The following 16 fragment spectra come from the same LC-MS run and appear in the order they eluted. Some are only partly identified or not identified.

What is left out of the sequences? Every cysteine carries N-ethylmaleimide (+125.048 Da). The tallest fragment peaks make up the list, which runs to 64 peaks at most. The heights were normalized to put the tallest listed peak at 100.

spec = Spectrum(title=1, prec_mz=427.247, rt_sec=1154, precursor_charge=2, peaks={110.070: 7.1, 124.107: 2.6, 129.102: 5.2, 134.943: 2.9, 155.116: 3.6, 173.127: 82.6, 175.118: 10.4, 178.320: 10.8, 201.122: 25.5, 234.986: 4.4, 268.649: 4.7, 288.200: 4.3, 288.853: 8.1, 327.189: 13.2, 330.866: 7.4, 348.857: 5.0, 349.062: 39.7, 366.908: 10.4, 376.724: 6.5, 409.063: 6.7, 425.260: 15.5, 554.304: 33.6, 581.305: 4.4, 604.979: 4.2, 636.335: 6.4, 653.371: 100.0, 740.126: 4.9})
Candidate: TVVEHIR (95%)
Calculated monoisotopic mass: 852.4818 Da
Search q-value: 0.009
What each peak is: 175.118 y1, 288.200 y2, 425.260 y3, 554.304 y4, 653.371 y5, 327.189 y5^2, 376.724 y6^2, 201.122 b2, 268.649 y4-18^2, 173.127 a2, 110.070 immonium H

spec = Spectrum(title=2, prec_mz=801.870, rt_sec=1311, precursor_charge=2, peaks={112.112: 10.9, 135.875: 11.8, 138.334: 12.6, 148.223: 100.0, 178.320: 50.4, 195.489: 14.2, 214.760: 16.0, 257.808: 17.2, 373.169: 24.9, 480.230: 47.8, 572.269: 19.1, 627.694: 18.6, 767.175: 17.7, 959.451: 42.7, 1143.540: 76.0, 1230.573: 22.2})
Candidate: GSEVSPSPPASSSSGGGR (60%); or something else (40%)
What each peak is: 959.451 y11, 480.230 y11^2, 1143.540 y13, 572.269 y13^2, 1230.573 y14, 373.169 b4

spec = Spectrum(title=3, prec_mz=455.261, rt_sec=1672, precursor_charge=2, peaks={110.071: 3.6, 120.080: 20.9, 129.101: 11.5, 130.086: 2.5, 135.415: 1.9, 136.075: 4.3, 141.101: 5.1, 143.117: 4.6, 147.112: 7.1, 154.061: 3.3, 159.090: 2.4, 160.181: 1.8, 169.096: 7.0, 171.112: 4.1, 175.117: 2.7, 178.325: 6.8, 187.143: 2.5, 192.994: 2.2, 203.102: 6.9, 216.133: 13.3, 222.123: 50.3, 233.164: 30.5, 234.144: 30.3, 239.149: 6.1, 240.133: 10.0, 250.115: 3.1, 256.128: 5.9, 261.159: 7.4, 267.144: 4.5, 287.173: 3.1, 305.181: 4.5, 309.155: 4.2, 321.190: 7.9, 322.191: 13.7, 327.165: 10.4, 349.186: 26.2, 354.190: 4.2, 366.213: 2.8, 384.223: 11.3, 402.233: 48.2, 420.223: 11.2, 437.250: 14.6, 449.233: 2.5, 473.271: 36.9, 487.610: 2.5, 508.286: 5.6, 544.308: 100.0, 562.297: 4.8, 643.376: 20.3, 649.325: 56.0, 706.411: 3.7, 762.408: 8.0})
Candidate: no peptide assigned

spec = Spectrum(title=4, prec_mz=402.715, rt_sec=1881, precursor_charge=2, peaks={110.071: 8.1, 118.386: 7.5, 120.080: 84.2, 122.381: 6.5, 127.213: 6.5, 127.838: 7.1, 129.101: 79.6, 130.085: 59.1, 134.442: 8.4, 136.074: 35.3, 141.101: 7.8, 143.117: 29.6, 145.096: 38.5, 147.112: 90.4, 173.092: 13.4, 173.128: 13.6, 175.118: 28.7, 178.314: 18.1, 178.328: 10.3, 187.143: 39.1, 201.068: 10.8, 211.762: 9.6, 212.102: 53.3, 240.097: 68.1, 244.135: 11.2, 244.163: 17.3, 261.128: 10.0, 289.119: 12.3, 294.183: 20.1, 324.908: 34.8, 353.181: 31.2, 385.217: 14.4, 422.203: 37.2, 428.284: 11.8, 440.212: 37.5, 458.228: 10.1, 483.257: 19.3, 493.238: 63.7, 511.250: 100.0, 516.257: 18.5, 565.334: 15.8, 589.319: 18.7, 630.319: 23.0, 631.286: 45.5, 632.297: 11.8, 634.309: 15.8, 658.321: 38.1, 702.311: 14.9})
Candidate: unassigned

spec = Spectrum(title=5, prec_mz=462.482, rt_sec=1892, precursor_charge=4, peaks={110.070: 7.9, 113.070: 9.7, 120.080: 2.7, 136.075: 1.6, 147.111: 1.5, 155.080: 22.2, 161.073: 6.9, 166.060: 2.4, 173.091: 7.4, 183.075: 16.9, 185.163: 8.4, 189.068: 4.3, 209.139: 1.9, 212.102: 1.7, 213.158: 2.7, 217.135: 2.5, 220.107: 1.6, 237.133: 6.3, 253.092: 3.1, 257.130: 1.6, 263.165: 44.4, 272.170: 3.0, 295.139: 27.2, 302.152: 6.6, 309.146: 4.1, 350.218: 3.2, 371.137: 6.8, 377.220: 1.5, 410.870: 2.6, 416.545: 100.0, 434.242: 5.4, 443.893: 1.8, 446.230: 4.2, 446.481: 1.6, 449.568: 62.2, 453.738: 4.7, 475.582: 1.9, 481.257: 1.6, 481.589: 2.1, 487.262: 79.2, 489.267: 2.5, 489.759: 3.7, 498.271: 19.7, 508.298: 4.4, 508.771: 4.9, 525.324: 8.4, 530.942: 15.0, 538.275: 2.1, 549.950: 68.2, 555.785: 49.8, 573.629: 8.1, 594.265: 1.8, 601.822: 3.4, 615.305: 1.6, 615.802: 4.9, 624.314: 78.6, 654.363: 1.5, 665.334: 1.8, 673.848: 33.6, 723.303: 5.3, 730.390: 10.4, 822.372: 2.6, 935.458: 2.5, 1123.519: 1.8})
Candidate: unidentified

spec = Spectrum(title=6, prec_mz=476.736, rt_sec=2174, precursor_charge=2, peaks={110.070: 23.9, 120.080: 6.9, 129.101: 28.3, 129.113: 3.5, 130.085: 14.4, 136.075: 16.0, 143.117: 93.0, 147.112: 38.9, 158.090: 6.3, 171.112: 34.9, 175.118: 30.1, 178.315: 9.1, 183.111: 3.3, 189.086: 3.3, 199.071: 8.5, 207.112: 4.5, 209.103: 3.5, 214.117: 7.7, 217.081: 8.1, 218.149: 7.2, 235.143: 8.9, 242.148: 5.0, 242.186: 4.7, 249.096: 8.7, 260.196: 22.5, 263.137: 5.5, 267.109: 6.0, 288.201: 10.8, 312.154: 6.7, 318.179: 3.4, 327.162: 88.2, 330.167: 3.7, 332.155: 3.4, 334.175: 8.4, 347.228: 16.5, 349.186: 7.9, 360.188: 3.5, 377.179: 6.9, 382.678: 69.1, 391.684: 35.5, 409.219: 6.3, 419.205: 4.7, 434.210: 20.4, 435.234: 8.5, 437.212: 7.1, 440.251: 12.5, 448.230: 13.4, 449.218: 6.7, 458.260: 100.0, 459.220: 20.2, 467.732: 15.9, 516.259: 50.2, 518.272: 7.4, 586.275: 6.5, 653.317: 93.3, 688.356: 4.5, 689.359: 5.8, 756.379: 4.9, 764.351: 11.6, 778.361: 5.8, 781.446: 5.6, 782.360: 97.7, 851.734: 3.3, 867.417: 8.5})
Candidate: GLEHCLR (95%)
Calculated monoisotopic mass: 951.4596 Da
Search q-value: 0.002
What each peak is: 175.118 y1, 288.201 y2, 516.259 y3, 653.317 y4, 327.162 y4^2, 782.360 y5, 391.684 y5^2, 448.230 y6^2, 171.112 b2, 437.212 b4, 778.361 b6, 158.090 y1-17, 764.351 y5-18, 382.678 y5-18^2, 419.205 b4-18, 143.117 a2, 409.219 a4, 467.732 precursor-18^2, 249.096 internal-EH-18, 267.109 internal-EH, 110.070 immonium H, 129.113 immonium R

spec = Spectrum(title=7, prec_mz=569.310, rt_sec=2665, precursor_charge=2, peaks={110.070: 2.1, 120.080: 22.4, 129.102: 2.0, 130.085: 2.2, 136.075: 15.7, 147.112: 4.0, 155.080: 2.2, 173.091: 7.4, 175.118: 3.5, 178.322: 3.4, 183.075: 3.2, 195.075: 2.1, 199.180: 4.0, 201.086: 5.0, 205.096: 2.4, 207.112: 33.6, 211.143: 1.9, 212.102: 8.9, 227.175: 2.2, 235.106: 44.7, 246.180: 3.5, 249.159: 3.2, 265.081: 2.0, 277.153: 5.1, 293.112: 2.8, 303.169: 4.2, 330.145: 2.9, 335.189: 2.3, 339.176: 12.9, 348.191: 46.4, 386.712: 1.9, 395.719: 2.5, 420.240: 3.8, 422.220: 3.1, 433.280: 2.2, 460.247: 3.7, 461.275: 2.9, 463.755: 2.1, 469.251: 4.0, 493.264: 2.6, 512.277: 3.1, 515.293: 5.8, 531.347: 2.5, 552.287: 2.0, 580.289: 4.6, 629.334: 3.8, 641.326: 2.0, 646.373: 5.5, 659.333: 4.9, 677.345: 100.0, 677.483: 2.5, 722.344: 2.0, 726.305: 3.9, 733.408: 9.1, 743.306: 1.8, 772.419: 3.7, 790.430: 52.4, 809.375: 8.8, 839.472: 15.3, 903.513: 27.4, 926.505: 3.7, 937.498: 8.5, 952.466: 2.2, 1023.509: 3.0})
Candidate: none found

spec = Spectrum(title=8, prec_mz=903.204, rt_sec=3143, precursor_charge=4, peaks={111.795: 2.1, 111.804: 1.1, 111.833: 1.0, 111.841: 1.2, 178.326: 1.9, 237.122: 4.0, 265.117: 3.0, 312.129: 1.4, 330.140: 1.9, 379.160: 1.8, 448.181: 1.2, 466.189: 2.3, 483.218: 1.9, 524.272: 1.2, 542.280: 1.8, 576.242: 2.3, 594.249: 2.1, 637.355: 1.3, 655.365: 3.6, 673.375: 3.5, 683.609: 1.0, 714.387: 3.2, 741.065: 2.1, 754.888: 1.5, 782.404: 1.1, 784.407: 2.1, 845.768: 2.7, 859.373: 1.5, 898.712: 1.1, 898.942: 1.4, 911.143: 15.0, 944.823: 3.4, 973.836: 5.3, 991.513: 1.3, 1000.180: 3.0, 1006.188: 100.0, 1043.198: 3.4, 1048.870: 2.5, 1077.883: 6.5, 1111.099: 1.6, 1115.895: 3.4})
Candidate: TYNSQPSTPVAQDNTPLRPDVQQLASGRPASSAR (90%)
Calculated monoisotopic mass: 3608.7931 Da
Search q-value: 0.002
What each peak is: 714.387 y14^2, 1111.099 y21^2, 741.065 y21^3, 845.768 y24^3, 911.143 y26^3, 944.823 y27^3, 973.836 y28^3, 1006.188 y29^3, 1048.870 y30^3, 1077.883 y31^3, 1115.895 y32^3, 265.117 b2, 379.160 b3, 466.189 b4, 594.249 b5, 784.407 y8-17, 448.181 b4-18, 576.242 b5-18, 237.122 a2, 898.942 precursor-17^4, 312.129 internal-NSQ-18, 330.140 internal-NSQ

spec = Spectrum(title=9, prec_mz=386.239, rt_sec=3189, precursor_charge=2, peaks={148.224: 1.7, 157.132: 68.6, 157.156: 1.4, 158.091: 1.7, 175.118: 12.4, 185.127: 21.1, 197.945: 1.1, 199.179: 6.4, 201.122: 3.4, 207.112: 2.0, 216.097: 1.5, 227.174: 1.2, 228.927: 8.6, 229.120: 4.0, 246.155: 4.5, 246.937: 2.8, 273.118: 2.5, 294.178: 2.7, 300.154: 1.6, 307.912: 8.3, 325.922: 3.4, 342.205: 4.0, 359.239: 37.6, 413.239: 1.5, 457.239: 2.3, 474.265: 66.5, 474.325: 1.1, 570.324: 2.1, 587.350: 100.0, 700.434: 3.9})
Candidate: ALIDLAR (60%); or AILDLAR (35%)
These differ only by I and L, which have the same mass.
What each peak is (first sequence): 175.118 y1, 246.155 y2, 359.239 y3, 474.265 y4, 587.350 y5, 294.178 y5^2, 700.434 y6, 185.127 b2, 413.239 b4, 158.091 y1-17, 457.239 y4-17, 229.120 y4-17^2, 570.324 y5-17, 342.205 y6-17^2, 157.132 a2, 199.179 internal-LI-28, 227.174 internal-LI, 300.154 internal-DLA

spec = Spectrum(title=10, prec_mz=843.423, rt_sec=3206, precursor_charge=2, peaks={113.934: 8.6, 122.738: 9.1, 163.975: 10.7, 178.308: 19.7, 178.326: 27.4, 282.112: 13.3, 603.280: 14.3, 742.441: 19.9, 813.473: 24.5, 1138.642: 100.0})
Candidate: EGTMEPEVAPAAVSAVK (60%); or something else (40%)
What each peak is: 742.441 y8, 813.473 y9, 1138.642 y12

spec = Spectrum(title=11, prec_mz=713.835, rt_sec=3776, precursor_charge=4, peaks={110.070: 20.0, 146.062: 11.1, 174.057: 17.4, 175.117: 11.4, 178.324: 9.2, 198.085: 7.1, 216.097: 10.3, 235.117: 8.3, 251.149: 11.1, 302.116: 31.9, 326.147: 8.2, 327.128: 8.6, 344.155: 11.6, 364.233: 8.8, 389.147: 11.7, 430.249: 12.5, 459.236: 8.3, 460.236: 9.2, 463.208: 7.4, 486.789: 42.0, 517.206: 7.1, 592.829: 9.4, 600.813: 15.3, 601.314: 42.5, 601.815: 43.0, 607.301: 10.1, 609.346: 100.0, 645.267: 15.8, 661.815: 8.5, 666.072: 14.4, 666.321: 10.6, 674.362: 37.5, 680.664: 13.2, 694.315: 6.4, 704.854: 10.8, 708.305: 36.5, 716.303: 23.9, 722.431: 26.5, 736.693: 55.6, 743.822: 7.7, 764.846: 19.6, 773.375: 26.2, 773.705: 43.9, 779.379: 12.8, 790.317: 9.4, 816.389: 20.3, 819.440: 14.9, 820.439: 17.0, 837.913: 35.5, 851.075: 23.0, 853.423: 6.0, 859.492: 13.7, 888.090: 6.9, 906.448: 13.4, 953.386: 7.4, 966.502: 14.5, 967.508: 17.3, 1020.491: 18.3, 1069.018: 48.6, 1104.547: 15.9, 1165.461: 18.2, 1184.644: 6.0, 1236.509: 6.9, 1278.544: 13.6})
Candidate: (+42.01)-MQSQQAPPMHPDDYPDIHLPSHLR (99%)
Calculated monoisotopic mass: 2851.3170 Da
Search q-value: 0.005
What each peak is: 175.117 y1, 609.346 y5, 722.431 y6, 859.492 y7, 430.249 y7^2, 486.789 y8^2, 1184.644 y10, 592.829 y10^2, 674.362 y11^2, 837.913 y14^2, 906.448 y15^2, 1020.491 y17^2, 680.664 y17^3, 1069.018 y18^2, 1104.547 y19^2, 736.693 y19^3, 779.379 y20^3, 851.075 y22^3, 174.057 b1, 302.116 b2, 389.147 b3, 517.206 b4, 645.267 b5, 716.303 b6, 146.062 a1, 198.085 internal-QS-18, 216.097 internal-QS, 235.117 internal-HP, 251.149 internal-IH, 326.147 internal-QSQ-18, 344.155 internal-QSQ, 364.233 internal-IHL, 110.070 immonium H

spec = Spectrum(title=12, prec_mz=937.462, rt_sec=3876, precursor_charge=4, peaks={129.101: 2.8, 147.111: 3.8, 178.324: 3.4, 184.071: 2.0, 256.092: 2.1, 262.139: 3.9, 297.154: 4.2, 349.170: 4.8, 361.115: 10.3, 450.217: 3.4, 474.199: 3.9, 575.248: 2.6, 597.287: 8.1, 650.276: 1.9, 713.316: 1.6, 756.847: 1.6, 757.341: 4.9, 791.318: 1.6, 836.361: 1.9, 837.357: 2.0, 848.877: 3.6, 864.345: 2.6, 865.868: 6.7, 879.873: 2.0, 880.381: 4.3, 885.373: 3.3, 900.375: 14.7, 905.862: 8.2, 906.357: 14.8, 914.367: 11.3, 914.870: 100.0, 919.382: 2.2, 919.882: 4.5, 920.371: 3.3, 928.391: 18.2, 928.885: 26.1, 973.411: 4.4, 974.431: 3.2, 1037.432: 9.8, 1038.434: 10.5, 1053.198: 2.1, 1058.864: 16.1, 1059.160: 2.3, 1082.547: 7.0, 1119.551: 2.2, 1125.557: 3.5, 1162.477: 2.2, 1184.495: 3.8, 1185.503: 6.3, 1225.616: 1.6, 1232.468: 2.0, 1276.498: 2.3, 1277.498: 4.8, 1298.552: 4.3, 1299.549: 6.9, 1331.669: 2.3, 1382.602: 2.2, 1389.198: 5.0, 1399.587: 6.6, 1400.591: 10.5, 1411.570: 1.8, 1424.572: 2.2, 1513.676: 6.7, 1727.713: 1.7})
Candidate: no peptide assigned

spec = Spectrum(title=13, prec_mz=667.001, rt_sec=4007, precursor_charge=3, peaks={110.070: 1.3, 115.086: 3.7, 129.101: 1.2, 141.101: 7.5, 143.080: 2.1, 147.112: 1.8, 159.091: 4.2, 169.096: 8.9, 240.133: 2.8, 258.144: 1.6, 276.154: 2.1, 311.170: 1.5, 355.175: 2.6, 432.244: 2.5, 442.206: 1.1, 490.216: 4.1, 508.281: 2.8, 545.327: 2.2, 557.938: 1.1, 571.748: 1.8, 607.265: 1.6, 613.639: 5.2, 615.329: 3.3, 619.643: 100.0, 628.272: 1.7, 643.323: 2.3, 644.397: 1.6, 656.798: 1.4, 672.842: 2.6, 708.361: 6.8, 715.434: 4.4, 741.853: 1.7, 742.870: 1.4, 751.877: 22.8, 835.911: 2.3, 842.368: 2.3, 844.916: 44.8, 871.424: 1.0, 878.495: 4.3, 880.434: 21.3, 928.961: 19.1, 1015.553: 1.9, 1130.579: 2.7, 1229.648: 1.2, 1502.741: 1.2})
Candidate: none found

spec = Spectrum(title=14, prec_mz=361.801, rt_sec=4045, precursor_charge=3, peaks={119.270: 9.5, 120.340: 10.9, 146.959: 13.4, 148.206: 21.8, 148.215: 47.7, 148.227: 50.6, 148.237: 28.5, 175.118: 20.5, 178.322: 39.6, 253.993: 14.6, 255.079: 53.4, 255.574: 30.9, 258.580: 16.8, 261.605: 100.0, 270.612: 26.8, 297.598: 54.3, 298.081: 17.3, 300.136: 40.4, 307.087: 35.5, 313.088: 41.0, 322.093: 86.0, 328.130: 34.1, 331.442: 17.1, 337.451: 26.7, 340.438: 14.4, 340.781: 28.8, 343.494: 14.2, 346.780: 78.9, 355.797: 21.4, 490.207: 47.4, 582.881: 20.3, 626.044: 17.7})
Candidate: unknown

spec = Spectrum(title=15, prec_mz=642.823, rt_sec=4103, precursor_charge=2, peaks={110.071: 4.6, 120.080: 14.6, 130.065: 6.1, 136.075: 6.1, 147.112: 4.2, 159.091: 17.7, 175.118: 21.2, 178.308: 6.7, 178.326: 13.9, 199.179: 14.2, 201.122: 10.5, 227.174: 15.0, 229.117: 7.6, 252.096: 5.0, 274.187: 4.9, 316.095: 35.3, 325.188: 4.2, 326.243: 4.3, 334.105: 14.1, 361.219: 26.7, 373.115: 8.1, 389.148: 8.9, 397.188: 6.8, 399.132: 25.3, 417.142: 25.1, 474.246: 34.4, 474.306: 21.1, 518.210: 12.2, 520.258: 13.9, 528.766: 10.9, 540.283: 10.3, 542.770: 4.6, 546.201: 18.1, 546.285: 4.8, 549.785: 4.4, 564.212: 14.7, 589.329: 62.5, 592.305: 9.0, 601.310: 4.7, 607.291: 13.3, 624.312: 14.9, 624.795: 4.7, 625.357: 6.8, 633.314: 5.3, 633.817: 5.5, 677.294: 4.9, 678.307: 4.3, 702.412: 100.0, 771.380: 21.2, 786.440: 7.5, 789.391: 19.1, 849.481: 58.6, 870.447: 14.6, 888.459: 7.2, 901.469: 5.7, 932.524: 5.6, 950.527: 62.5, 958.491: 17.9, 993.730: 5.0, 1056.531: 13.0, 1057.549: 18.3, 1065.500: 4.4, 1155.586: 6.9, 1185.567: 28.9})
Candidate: unknown
Seems to contain ions of: EGM(+15.99)TFLDLSVR (2+), giving 175.118 y1, 274.187 y2, 334.105 b3, 361.219 y3, 474.306 y4, 589.329 y5, 702.412 y6, 849.481 y7, 950.527 y8

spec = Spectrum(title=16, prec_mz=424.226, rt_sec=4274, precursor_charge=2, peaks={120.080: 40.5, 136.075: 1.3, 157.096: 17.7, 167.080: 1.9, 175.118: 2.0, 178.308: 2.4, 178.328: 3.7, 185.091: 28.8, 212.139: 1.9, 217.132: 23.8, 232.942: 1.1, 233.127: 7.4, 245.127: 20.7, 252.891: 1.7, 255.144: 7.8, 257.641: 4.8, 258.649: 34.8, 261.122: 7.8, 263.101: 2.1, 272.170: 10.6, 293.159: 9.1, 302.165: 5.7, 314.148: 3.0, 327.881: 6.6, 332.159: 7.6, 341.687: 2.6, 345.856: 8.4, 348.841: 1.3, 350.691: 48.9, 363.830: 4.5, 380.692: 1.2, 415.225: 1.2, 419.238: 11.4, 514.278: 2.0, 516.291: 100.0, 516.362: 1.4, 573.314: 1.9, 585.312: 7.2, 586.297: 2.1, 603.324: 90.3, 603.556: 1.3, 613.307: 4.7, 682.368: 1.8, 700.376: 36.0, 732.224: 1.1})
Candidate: no peptide assigned

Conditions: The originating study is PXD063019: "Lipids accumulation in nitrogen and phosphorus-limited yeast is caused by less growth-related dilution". The study's record names Yarrowia lipolytica and Rhodotorula toruloides. Experimental condition: strain: IFO0880; material: cells; method: label-free data-dependent acquisition, Orbitrap Fusion Lumos. The protease here was trypsin. The fragmentation method was HCD.